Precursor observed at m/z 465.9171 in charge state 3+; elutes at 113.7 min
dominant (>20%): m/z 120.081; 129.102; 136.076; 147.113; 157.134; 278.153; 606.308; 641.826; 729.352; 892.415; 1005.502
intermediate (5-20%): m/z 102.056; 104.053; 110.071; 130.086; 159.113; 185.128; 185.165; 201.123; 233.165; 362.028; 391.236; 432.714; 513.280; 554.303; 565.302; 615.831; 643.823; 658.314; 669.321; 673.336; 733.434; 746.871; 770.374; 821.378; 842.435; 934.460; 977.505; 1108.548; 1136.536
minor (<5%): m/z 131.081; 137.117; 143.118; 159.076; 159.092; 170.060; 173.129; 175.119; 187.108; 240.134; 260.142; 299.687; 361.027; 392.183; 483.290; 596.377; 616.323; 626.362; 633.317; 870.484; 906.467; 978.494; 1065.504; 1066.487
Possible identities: {"LAGRDLTDYLMK": "99%"}
Mods: none
Elemental formula: C61H102N16O19S
Intensity explained: 59%
Bond coverage: 9 of 11
Precursor neutral mass: 1394.729 Da
Order not shown by the fragments: G3-D5
Marked peaks: 104.053 [imm M]; 129.102 [y1-18]; 130.086 [y1-17]; 136.076 [imm Y]; 147.113 [y1]; 157.134 [a2]; 185.128 [b2]; 260.142 [y2-18]; 278.153 [y2]; 391.236 [y3]; 392.183 [int. DYL]; 513.280 [b5]; 554.303 [y4]; 606.308 [y10^2+]; 626.362 [b6]; 633.317 [y11-17^2+]; 641.826 [y11^2+]; 669.321 [y5]; 770.374 [y6]; 842.435 [b8]; 977.505 [a9]; 1005.502 [b9]

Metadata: Sample: Homo sapiens. Conditions of this sample: material: prostate tissue, FFPE radical prostatectomy; extract: whole cell protein extract, FASP digest; method: super-SILAC spike-in, SAX fractionation, Q Exactive. The fragments were produced by HCD.